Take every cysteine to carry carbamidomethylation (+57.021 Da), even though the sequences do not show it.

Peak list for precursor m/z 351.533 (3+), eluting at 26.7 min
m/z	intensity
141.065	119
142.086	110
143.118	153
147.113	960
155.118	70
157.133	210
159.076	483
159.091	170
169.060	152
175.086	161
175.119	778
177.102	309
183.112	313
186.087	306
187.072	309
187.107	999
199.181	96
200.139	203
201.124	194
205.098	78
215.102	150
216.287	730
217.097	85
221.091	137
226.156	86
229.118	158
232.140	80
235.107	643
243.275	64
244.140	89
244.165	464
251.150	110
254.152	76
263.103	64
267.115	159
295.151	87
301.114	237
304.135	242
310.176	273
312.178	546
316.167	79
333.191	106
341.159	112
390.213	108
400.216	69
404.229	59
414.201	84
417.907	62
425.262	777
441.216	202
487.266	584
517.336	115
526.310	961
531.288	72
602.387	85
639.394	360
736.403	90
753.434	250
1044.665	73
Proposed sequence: LDANLTIHR
ID confidence: very strong
PTMs: none
Matched intensity: 31%
Cleavages seen: 7 of 8
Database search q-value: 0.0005
Species: Bos taurus
Precursor neutral mass: 1051.577 Da
Labelled peaks:
- 175.119: y1
- 201.124: a2
- 229.118: b2
- 295.151: y2-NH3
- 301.114: internal DAN
- 312.178: y2
- 400.216: internal ANLT
- 404.229: y7-NH3++
- 414.201: b4
- 425.262: y3
- 526.310: y4
- 639.394: y5
- 753.434: y6

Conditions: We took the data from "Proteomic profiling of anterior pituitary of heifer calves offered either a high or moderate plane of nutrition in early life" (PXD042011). This one is from Bos taurus. Recorded for this sample: material: anterior pituitary; treatment: high plane of nutrition; time: 21 weeks of age. Digest: trypsin. Acquired on Q Exactive HF with HCD.